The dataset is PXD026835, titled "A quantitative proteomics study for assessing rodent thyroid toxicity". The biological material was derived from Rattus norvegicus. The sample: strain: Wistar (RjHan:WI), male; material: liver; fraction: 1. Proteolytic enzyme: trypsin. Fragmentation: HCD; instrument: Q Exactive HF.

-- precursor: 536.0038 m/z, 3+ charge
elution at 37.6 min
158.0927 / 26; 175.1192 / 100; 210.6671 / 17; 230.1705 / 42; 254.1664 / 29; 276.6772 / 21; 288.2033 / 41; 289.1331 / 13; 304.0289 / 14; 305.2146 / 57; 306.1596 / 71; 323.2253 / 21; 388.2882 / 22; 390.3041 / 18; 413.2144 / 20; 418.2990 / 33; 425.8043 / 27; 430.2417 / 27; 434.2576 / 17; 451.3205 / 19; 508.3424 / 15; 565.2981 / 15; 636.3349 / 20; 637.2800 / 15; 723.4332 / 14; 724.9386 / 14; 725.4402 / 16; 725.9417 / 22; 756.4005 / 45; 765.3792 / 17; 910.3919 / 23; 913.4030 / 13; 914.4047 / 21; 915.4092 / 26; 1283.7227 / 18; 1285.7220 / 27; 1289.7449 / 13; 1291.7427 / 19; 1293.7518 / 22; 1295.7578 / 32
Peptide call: [+304.2071]-IK[+304.2071]PQTPASR, secure
Mods: a TMTpro tag on the N-terminus and a TMTpro tag on K2
Molecular formula: C59[13C]14H126N16[15N]4O19
Calculated monoisotopic mass: 1604.9859 Da
Matched intensity: 34%
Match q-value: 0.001
Explained peaks: 175.1192 y1; 305.2146 cleaved tag; 756.4005 y7; 418.2990 b1; 430.2417 y4; 425.8043 b2(2+); 158.0927 y1-NH3; 413.2144 y4-NH3; 390.3041 a1